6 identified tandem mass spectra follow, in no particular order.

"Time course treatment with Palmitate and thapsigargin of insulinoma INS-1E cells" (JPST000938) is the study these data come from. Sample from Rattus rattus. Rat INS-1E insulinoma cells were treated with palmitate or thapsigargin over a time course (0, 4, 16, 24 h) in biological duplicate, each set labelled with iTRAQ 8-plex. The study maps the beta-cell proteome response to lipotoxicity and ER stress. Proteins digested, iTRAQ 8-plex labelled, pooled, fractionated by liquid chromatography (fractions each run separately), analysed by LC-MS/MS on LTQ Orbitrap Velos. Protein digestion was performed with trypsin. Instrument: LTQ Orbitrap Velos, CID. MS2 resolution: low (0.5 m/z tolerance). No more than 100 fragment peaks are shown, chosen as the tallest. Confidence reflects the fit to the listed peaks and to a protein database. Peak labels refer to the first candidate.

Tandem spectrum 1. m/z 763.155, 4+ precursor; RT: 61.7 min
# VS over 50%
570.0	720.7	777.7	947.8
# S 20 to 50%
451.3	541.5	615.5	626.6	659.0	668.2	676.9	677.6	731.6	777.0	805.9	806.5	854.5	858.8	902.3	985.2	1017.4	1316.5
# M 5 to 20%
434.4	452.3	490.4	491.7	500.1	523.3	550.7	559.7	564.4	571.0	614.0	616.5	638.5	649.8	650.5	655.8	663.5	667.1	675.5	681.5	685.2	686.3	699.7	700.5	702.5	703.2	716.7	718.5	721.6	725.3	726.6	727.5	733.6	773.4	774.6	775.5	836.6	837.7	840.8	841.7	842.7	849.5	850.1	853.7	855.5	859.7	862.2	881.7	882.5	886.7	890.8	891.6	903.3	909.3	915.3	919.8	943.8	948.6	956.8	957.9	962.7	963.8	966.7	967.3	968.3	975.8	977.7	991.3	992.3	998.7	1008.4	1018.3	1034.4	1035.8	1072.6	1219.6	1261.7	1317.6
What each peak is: 523.3 b2 | 541.5 y6 2+ | 570.0 y7 2+ | 626.6 y8 2+ | 638.5 b3 | 720.7 y3 or y10 2+ | 777.0 y11 2+ | 805.9 b11 2+ | 854.5 b5 | 855.5 b5 iso1 | 858.8 y12 2+ | 902.3 y13 2+ | 947.8 b14-H2O 2+ | 956.8 b14 2+ | 966.7 y14 2+ | 985.2 b15 2+ | 1017.4 y15 2+ or b6
Interpretation: (+304.21)-FADDTYTESYISTIGVDFK(+304.21)IR, probability 99%
Cleavages seen: 11 of 20 | Precursor neutral mass: 3048.591 Da | Residues the ladder does not order: F1-A2, D4-T5, Y6-T7, S12-T13, V16-R21

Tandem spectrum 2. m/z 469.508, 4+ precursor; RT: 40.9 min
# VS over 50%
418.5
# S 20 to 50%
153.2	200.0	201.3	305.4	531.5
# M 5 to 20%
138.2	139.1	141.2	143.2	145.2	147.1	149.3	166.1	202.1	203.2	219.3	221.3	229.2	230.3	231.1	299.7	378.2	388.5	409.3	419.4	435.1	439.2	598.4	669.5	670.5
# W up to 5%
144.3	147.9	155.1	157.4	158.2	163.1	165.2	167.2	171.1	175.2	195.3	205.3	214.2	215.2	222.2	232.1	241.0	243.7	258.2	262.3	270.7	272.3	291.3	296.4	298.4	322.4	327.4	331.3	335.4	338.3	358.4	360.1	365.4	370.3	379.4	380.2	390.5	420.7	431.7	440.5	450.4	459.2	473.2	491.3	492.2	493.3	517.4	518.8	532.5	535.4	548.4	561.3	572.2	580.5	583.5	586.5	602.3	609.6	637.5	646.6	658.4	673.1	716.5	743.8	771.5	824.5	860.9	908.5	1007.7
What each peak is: 418.5 b1 | 419.4 b1 iso1 | 435.1 y5 2+ | 531.5 b2 | 532.5 b2 iso1 | 598.4 y2 | 646.6 b3 | 669.5 y3 | 908.5 b5 | 1007.7 b6
Interpretation: (+304.21)-LIDDM(+15.99)VAQAM(+15.99)K(+304.21), probability 90%
Cleavages seen: 7 of 10 | Precursor neutral mass: 1874.003 Da | Residues the ladder does not order: D4-M5, A7-Q8, M10-K11

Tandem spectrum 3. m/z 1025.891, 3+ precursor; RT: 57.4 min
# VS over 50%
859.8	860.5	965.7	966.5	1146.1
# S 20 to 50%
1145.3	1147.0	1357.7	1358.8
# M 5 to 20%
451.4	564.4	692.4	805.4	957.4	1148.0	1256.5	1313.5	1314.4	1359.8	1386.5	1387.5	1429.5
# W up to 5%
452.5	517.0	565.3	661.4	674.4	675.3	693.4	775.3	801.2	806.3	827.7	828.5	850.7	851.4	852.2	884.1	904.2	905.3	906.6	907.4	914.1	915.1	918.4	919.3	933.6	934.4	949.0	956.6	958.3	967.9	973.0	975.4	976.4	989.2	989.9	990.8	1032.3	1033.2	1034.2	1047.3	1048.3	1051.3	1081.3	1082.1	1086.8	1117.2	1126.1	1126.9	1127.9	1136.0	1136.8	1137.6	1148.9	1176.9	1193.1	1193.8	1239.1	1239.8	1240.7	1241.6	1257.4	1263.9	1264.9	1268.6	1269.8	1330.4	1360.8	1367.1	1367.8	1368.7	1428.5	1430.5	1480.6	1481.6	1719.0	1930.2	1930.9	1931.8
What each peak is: 451.4 y1 | 452.5 y1 iso1 | 564.4 y2 | 675.3 y3-NH3 | 692.4 y3 | 693.4 y3 iso1 | 805.4 y4 | 806.3 y4 iso1 | 859.8 y12 2+ | 918.4 y5 | 919.3 y5 iso1 | 966.5 y14 2+ | 975.4 b6 | 976.4 b6 iso1 | 1086.8 y17 2+ | 1263.9 y8 | 1264.9 y8 iso1 | 1313.5 b21 2+ | 1357.7 b10 | 1358.8 b10 iso1 | 1930.9 y14 | 1931.8 y14 iso1
Interpretation: (+304.21)-LM(+15.99)PLEAGIPDPPNM(+15.99)SEELIQLK(+304.21), probability 99%
Cleavages seen: 10 of 21 | Precursor neutral mass: 3074.651 Da | Residues the ladder does not order: L1-E5, G7-I8, P9-D10, P11-M14, S15-E17

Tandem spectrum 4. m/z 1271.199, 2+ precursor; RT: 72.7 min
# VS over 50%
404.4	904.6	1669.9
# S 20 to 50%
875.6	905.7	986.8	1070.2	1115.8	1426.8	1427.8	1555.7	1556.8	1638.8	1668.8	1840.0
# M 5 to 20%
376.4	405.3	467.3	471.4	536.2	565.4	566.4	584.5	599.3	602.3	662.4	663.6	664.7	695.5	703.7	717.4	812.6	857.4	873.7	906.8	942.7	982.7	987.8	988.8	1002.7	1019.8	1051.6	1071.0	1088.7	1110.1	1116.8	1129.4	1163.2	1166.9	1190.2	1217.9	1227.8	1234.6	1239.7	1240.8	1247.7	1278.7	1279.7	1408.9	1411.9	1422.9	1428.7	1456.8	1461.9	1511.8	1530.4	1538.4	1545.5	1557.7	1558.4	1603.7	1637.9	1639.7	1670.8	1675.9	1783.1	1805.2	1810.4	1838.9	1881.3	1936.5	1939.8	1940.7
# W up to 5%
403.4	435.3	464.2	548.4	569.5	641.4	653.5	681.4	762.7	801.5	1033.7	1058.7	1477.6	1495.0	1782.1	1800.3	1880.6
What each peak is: 376.4 a1 | 404.4 b1 | 405.3 b1 iso1 | 435.3 y3 | 548.4 y4 | 584.5 b3-H2O | 602.3 b3 | 662.4 y5 | 703.7 b4 | 873.7 b6 | 904.6 y7 | 905.7 y7 iso1 | 986.8 b7 | 987.8 b7 iso1 | 1002.7 y8-NH3 | 1019.8 y8 | 1115.8 b8 | 1116.8 b8 iso1 | 1166.9 y9 | 1278.7 b9 | 1279.7 b9 iso1 | 1408.9 y11-H2O | 1426.8 y11 | 1495.0 a11 | 1555.7 y12 | 1556.8 y12 iso1 | 1637.9 b12 | 1668.8 y13 | 1782.1 y14 | 1838.9 y15 | 1840.0 y15 iso1
Interpretation: (+304.21)-VPTTGIIEYPFDLENIIFR, probability 99%
Cleavages seen: 14 of 18 | Precursor neutral mass: 2540.383 Da | Residues the ladder does not order: P2-T3, L13-E14, I17-R19

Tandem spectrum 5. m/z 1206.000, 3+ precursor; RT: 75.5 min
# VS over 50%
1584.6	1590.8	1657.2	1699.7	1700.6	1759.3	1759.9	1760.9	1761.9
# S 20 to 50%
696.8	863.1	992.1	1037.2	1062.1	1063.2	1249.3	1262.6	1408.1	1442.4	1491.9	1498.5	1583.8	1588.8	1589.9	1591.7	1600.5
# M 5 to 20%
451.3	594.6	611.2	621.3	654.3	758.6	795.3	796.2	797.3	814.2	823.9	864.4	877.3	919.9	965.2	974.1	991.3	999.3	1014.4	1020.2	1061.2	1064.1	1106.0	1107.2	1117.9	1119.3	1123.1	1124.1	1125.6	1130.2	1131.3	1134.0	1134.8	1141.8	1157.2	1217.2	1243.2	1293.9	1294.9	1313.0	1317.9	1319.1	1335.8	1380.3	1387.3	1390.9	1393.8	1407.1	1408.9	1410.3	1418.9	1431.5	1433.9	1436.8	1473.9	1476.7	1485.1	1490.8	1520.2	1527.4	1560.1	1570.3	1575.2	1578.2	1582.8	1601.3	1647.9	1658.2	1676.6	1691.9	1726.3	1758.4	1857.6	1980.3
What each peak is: 451.3 y1 | 621.3 y3 or a3 | 877.3 b5 | 1014.4 y17 2+ | 1020.2 b16-H2O 2+ | 1141.8 y20 2+ | 1313.0 b22 2+ | 1317.9 y10 | 1490.8 b10 | 1498.5 b25 2+ | 1560.1 y12 | 1589.9 b11 | 1759.9 y14 or b13
Interpretation: (+304.21)-TQDVEYM(+15.99)FGVVGIPVTEIALAAQELGIK(+304.21), probability 90%
Cleavages seen: 9 of 27 | Precursor neutral mass: 3614.978 Da | Residues the ladder does not order: T1-E5, Y6-F8, G9-V10, G12-T16, E17-I18, A19-A22, Q23-L25, G26-I27

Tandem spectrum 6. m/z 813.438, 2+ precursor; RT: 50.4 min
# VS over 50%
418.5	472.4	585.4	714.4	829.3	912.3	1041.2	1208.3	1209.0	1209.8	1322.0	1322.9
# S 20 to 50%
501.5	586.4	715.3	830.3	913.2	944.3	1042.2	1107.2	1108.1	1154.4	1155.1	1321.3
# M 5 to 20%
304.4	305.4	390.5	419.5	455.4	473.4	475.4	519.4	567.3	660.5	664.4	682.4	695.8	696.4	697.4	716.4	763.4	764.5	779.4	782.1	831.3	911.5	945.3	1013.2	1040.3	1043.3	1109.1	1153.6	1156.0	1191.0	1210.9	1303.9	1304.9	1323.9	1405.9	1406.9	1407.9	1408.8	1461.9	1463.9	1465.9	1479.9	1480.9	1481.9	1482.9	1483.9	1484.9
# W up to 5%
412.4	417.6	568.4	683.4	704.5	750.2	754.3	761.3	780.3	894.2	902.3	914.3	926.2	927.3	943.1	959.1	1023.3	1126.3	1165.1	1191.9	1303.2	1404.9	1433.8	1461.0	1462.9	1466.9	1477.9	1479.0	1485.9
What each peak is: 472.4 y4 or y8 2+ | 519.4 b2 | 567.3 y5-H2O | 585.4 y5 | 586.4 y5 iso1 | 664.4 b3-H2O | 682.4 b3 | 683.4 b3 iso1 | 714.4 y6 | 715.3 y6 iso1 | 779.4 b4-H2O | 780.3 b4-H2O iso1 | 829.3 y7 | 830.3 y7 iso1 | 894.2 b5-H2O | 912.3 b5 | 913.2 b5 iso1 | 927.3 y8-NH3 | 944.3 y8 | 945.3 y8 iso1 | 1023.3 b6-H2O | 1041.2 b6 | 1042.2 b6 iso1 | 1107.2 y9 | 1154.4 b7 | 1208.3 y10
Interpretation: (+304.21)-LTYDDEIPSLR, probability 99%
Cleavages seen: 7 of 10 | Precursor neutral mass: 1624.861 Da | Residues the ladder does not order: P8-R11